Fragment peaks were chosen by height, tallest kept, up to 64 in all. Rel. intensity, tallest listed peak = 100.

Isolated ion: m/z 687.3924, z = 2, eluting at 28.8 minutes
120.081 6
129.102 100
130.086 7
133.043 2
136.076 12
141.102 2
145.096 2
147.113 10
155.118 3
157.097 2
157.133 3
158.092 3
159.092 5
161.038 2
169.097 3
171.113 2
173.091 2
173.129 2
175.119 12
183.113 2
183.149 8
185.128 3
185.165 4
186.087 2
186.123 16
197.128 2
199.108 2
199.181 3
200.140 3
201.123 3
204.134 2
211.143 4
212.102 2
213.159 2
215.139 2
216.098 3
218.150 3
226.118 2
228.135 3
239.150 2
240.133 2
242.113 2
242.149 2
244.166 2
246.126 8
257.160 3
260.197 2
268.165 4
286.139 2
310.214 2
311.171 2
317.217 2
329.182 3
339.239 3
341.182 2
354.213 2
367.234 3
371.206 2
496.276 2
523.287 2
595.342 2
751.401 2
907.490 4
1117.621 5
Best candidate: AGKPLGVEVYAAAK, almost certain, 99%
Calculated monoisotopic mass: 1372.7715 Da; Error: -0.9 ppm; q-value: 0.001; Residues whose order the peaks leave open: A1-K3, G6-V7, E8-V9, Y10-A12
What each peak is:
129.102 → y(1)-H2O+
130.086 → y(1)-NH3+
136.076 → imm Y
147.113 → y(1)+
200.140 → y(2)-H2O+
201.123 → y(2)-NH3+
218.150 → y(2)+
239.150 → b(3)-H2O+
240.133 → b(3)-NH3+
257.160 → b(3)+
354.213 → b(4)+
523.287 → y(5)+
751.401 → y(7)+
907.490 → y(9)+
1117.621 → y(11)+

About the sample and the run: Long-term metaproteomics, resolved with metagenomes, was combined with ex situ kinetic tests to study the ecophysiology of a nitrous oxide (N2O)-emitting wastewater treatment plant community across seasons. The aim was to find the environmental and operational triggers of nitrification imbalance that lead to N2O emissions. Runs are activated sludge biomass samples collected over time. Recorded for this sample: organism: wastewater treatment plant microbial community; extract: total protein, tryptic peptides. Proteolytic enzyme: trypsin. The instrument in this experiment was Q Exactive Plus; ions were fragmented by HCD.